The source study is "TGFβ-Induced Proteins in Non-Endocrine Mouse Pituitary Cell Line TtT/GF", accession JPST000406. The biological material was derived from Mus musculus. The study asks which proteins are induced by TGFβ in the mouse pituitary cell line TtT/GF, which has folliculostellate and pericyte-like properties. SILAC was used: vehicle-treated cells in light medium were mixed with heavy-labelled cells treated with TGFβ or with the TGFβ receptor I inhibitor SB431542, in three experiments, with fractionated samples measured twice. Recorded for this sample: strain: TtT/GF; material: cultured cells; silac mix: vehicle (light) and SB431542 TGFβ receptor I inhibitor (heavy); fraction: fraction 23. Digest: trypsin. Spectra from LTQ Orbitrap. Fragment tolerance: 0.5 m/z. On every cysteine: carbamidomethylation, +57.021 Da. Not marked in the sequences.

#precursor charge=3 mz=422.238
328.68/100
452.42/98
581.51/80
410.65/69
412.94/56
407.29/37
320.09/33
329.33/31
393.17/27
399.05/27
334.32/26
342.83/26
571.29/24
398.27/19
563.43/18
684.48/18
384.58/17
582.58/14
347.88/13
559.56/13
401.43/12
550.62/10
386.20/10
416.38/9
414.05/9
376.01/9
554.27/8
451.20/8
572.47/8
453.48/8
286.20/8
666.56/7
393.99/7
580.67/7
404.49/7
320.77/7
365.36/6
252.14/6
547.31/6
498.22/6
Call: FAHTNIESLVK[+6.0201] [near certain, 99%]
PTMs: a heavy SILAC label on K11 | Monoisotopic mass: 1263.6919 Da | Share of listed intensity explained: 43% | Cleavages seen: 6 of 10 | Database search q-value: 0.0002 | Species: Mus musculus
Ions assigned: 452.42 -> y4; 581.51 -> y5; 407.29 -> b7^2; 342.83 -> b6^2; 571.29 -> b5; 398.27 -> b7-H2O^2; 684.48 -> b6; 582.58 -> y5 isotope; 347.88 -> y6^2; 559.56 -> y10^2; 416.38 -> prec-H2O^3; 572.47 -> b5 isotope; 453.48 -> y4 isotope; 286.20 -> b5^2; 365.36 -> y3; 252.14 -> y2